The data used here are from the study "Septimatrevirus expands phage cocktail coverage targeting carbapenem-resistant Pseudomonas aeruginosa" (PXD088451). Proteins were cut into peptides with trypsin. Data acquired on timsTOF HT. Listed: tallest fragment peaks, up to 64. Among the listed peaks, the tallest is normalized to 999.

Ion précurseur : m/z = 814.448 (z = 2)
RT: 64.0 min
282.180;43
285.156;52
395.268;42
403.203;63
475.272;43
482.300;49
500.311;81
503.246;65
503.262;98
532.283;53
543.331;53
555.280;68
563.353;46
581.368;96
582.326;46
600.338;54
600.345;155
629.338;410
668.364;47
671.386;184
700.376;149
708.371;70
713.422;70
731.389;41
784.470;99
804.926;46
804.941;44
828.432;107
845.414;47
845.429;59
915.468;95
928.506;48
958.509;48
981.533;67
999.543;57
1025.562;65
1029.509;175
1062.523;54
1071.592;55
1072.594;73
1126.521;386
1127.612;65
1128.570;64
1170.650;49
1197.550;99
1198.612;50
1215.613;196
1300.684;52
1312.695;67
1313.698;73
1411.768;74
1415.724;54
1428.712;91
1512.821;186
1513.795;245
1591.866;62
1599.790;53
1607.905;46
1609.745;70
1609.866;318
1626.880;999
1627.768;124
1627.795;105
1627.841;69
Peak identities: y4 (532.283) | y5 +P (629.338) | y6 +A (700.376) | y8 +AG (828.432) | y9 +S (915.468) | y10 +N (1029.509) | y11 +V (1128.570) | y12 +S (1215.613) | y14 +SL (1415.724) | y14²⁺ (708.371) | b5 (500.311) | b7 +VN (713.422) | b10 +SAG (928.506) | b11 +A (999.543) | b15 (1512.821) | b3-H2O (282.180) | b4-H2O (395.268) | b5-H2O (482.300) | b6-H2O (581.368) | b11-H2O (981.533)
Best candidate: LVSLSVNSAGAPRPYP [99%]
Mods: none
Calculated monoisotopic mass: 1626.8730 Da
Share of listed intensity explained: 31%
Cleavages seen: 10 of 15
Neutral mass: 1626.881 Da
Termini: one end was not made by the enzyme